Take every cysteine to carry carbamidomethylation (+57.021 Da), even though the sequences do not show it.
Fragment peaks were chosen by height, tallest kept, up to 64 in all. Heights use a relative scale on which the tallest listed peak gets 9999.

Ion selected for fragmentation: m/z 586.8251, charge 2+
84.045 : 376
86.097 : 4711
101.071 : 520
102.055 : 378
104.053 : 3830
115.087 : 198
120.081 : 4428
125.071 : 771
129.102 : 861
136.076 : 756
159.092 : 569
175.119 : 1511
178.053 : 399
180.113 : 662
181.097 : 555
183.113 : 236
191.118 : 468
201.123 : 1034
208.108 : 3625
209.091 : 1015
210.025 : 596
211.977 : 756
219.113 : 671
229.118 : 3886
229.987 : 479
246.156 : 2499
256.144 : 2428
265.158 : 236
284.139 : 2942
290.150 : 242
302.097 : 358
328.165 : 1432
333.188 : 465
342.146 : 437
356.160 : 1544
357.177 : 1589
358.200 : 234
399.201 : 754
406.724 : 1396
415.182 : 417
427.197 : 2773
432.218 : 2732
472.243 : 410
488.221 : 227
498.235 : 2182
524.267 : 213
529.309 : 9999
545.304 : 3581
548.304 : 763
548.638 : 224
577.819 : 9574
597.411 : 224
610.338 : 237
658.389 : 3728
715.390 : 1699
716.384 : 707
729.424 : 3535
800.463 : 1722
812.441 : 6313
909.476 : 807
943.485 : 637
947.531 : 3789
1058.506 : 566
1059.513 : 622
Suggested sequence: QPFAALLGEAR [99%]
Elemental formula: C53H85N15O15
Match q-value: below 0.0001
From protein: PvdL (pvdL, Q9I157)
Protein positions: 977-987
Precursor neutral mass: 1171.636 Da
Residues the ladder does not order: Q1-P2, G8-E9
Identified fragments:
84.045  imm E-H2O
86.097  imm L/I
101.071  a1
102.055  imm E
120.081  imm F
175.119  y1
191.118  int FA-CO
208.108  b2-H2O
209.091  b2-NH3
219.113  int FA
246.156  y2
290.150  int FAA
356.160  b3-NH3
427.197  b4-NH3
432.218  y4
498.235  b5-NH3
545.304  y5
577.819  p-H2O++
610.338  b6-H2O
658.389  y6
729.424  y7
800.463  y8
909.476  b9-H2O
947.531  y9
Further peaks fit a co-eluting peptide: IDMPWPVTGR (2+, m/z 586.30): b2 229.118, y3 333.188, y5 529.309, y6 715.390, y7 812.441, y8 943.485, y9 1058.506

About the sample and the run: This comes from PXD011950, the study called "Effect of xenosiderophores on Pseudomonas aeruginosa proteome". Sample species: Pseudomonas aeruginosa PAO1. Cells lysed by sonication; protein precipitated with ammonium acetate in methanol, reduced, alkylated and digested with trypsin; nanoLC-MS/MS on an EASY-nLC 1000 with a Q Exactive Plus, label-free shotgun proteomics. Sample conditions: strain: PAO1; material: cell lysate; medium: iron-starvation medium. Proteins were digested with trypsin.